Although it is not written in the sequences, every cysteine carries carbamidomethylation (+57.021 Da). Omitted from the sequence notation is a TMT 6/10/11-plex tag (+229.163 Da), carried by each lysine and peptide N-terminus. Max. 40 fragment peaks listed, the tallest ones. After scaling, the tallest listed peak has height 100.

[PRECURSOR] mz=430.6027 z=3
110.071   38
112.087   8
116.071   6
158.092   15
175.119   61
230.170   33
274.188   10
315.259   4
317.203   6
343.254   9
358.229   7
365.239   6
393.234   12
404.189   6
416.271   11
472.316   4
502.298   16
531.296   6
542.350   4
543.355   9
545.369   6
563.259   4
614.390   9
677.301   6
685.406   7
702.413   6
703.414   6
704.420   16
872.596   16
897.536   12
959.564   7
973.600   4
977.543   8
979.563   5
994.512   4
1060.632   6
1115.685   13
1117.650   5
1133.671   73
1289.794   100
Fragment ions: {"R-NH3 immonium": 112.087, "y1-NH3": 158.092, "y1": 175.119, "tag ion": 230.170, "b1": 317.203, "b2": 416.271, "b4": 872.596, "y6": 973.600, "b6": 1115.685, "prec": 1289.794}
Possible identities: {"SVVKQDR": 0.90}
Modifications: only the fixed ones | Chemical formula: C50[13C]8H102N14[15N]2O16 | Theoretical neutral mass: 1288.7869 Da | Cleavages seen: 4 of 6 | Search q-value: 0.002 | From protein: [Pyruvate dehydrogenase [acetyl-transferring]]-phosphatase 1, mitochondrial (PDP1, Q9P0J1) | Organism: Homo sapiens | Observed mass: 1288.786 Da | Stretches of unproven order: V3-K4, Q5-D6

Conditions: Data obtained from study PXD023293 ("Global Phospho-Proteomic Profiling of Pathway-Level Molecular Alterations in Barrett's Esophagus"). This one is from Homo sapiens. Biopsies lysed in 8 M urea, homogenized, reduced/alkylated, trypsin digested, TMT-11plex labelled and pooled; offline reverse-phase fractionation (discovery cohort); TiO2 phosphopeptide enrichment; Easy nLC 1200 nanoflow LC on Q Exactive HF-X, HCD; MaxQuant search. Sample conditions: material: esophageal biopsy; multiplexed: Barrett's esophagus, paired adjacent normal and non-Barrett's control biopsies. The proteins were cleaved with trypsin. The spectra were recorded on Q Exactive HF-X. Charge deconvolution was applied to those fragments whose charge was readable.